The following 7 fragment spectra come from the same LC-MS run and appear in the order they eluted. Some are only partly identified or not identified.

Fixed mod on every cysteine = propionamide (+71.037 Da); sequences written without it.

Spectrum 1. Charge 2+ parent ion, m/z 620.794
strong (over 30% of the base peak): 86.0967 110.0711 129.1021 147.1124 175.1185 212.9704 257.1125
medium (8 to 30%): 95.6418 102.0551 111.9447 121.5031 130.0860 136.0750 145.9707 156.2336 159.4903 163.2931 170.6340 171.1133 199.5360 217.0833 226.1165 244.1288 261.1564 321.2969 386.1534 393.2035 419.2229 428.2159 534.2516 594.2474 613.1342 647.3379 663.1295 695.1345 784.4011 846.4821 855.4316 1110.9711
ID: (fo)-DLEAHIDSANK
P(correct): 0.90
Competing matches: n/a
Share of listed intensity explained: 63% | Measured neutral mass: 1239.573 Da
Matched peaks: L/I immonium at 86.10 | y1-H2O at 129.10 | y1 at 147.11 | H immonium at 110.07 | b2 at 257.11 | E immonium at 102.06 | b5 at 594.25 | y8 at 855.43 | b3 at 386.15 | y6 at 647.34 | y2 at 261.16 | y5 at 534.25 | y1-NH3 at 130.09 | y2-NH3 at 244.13 | y7 at 784.40 | y4 at 419.22 | y8++ at 428.22

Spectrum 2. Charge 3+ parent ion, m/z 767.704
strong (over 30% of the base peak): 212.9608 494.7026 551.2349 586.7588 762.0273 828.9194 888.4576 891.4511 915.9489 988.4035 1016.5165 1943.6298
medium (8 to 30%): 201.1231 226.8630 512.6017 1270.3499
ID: unknown
Measured neutral mass: 2300.090 Da

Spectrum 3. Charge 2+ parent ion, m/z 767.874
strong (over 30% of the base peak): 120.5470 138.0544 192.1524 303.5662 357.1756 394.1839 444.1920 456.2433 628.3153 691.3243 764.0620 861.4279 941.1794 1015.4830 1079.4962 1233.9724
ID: ADIGVAM(ox)GIAGSDVS(fo)K
P(correct): 0.20
Competing matches: ADIGVAM(ox)GIAGS(fo)DVSK (0.15)
Same sequence; the site is what is uncertain.
Measured neutral mass: 1533.733 Da
Matched peaks for the first candidate: y7 at 691.32 | y11 at 1079.50 | b4 at 357.18 | y9 at 861.43 | b5 at 456.24

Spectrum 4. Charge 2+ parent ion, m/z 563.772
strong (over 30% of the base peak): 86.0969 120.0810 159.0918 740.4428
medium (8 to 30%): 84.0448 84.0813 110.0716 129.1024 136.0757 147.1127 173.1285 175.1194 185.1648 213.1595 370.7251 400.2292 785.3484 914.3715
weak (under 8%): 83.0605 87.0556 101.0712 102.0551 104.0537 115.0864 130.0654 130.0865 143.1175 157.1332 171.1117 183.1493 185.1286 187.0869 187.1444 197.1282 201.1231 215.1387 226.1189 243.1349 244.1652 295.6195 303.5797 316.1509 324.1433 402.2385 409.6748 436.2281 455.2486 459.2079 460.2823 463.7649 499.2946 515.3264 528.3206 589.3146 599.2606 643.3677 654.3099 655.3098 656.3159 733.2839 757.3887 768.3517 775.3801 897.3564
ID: VLEWM(diox)FNR
P(correct): 0.70
Competing matches: n/a
Measured neutral mass: 1125.529 Da
Matched peaks: L/I immonium at 86.10 | W immonium at 159.09 | F immonium at 120.08 | a2 at 185.16 | y1 at 175.12 | E-H2O immonium at 84.04 | y6 at 914.37 | b2 at 213.16 | y5 at 785.35 | E immonium at 102.06 | LE-CO internal at 215.14 | y3 at 436.23 | N immonium at 87.06 | M immonium at 104.05 | y4 at 599.26 | LE internal at 243.13 | y6-NH3 at 897.36

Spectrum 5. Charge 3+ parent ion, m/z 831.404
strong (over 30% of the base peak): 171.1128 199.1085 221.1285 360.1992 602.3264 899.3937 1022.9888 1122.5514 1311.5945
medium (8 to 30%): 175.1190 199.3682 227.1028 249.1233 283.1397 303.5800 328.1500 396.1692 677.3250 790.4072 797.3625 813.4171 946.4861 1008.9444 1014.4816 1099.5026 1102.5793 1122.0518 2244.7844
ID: TFPTPDGQGHTSYAQLLEQCVK via the M+1 peak
P(correct): 0.60
Competing matches: n/a
Measured neutral mass: 2491.190 Da (M+1 peak)
Matched peaks: a2 at 221.13 | y18++ at 1022.99 | y20++ isotope at 1122.55 | y6 at 790.41 | b2 at 249.12 | y9 at 1102.58 | y20++ at 1122.05 | y18-NH3++ at 1014.48 | y5 at 677.33

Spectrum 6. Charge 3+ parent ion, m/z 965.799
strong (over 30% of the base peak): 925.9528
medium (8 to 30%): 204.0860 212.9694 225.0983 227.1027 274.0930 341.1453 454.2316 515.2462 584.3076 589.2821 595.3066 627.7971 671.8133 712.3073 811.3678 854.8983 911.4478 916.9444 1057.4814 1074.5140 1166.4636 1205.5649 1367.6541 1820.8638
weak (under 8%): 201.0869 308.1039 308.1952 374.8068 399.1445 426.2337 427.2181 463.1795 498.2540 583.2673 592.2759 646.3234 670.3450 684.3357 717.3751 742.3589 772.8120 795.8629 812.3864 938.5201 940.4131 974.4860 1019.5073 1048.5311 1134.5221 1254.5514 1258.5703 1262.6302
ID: SHCIAEVEKDAIPENLPPLTADFAED
P(correct): 0.90
Competing matches: n/a
Share of listed intensity explained: 32% | Protein's organism: Bos taurus | Measured neutral mass: 2894.375 Da
Matched peaks: b12 at 1367.65 | PPLTAD internal at 595.31 | PEN internal at 341.15 | IPEN internal at 454.23 | y10-H2O at 1057.48 | b2 at 225.10 | b11++ at 627.80 | b6 at 712.31 | b7 at 811.37 | b16 at 1820.86 | b12++ at 684.34 | b8 at 940.41 | LPP internal at 308.20 | b10++ at 592.28 | PLTAD internal at 498.25 | b3 at 399.14 | b5 at 583.27 | y4-H2O at 463.18

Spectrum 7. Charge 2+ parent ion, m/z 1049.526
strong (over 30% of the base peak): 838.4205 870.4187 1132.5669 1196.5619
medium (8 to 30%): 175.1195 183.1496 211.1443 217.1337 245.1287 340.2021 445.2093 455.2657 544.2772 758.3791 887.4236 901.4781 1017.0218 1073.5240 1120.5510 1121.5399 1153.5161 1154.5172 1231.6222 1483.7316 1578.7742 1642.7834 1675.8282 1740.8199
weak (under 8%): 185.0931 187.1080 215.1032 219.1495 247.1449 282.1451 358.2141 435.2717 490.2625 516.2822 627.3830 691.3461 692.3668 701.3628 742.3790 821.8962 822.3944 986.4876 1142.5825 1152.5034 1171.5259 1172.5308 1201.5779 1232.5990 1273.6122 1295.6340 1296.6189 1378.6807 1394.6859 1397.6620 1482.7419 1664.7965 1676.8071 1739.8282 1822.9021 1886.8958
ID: LPFPPSYVPVM(ox)FSELSDR via the M+1 peak
P(correct): 0.90
Competing matches: n/a
Share of listed intensity explained: 62% | Protein's organism: Bos taurus | Measured neutral mass: 2097.037 Da (M+1 peak)
Matched peaks: y15++ at 870.42 | y15-CH4SO++ at 838.42 | y10 at 1196.56 | y10-CH4SO at 1132.57 | b2 at 211.14 | PPSYV internal at 544.28 | y1 at 175.12 | a2 at 183.15 | y14 at 1642.78 | y14-CH4SO at 1578.77 | parent-CH4SO++ at 1017.02 | b3-H2O at 340.20 | y15-CH4SO at 1675.83 | b4 at 455.27 | y15 isotope at 1740.82 | b8 at 901.48 | PPSY internal at 445.21 | b3 at 358.21 | y15 at 1739.83 | y11 at 1295.63 | y16 at 1886.90 | y14++ isotope at 822.39 | y4 at 490.26 | PPS internal at 282.15 | y14++ at 821.90 | y16-CH4SO at 1822.90

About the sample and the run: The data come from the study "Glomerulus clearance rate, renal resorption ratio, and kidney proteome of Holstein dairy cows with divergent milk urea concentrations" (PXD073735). organism=Bos taurus. Conditions of this sample: strain: German Holstein; material: kidney cortex and medulla; medium: total mixed ration, 15% crude protein. Cleavage enzyme: trypsin. Data acquired on Q Exactive HF.